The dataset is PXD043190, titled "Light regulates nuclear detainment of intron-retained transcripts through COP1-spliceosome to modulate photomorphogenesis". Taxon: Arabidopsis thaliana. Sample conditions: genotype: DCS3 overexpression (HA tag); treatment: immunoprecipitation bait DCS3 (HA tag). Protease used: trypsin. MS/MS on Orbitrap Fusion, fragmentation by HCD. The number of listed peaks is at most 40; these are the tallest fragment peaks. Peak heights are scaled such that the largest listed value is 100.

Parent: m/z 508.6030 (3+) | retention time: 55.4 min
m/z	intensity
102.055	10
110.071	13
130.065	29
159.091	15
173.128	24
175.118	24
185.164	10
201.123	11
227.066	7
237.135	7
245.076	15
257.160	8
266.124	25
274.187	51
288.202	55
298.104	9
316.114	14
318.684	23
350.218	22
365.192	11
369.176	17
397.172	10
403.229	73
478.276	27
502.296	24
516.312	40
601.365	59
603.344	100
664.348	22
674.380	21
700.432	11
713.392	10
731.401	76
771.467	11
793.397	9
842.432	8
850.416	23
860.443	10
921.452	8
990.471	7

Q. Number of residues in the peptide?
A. Length: 13 residues.

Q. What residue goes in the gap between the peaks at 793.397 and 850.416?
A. Delta = 57.019; match: glycine (G) (residue mass 57.021).

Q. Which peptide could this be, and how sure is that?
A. IVHQWEGASLEVR [very high]

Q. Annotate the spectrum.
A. y1 (175.118), y2 (274.187), y3 (403.229), y4 (516.312), y5 (603.344), y6 (674.380), y7 (731.401), y8 (860.443), b3 (350.218), b4 (478.276), b5 (664.348), b6 (793.397), b7 (850.416), b8 (921.452), y2-NH3 (257.160), y7-H2O (713.392), y8-H2O (842.432), b9-H2O (990.471), a2 (185.164), int SL-CO (173.128), int SL (201.123), int VH (237.135), int HQ (266.124), int VHQ (365.192), immonium E (102.055), immonium H (110.071), immonium W (159.091)

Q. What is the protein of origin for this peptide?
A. DExH-box ATP-dependent RNA helicase DExH14 (BRR2C, Q9FNQ1), residues 122 to 134 (shared; other genes: 3).

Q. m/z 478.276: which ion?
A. m/z 478.276 is identified as b4, representing the first 4 residues (IVHQ), charge 1+.

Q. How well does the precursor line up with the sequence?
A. Expected m/z 508.6037; deviation -1.3 ppm.

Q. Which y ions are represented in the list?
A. y1, y2, y3, y4, y5, y6, y7 and y8.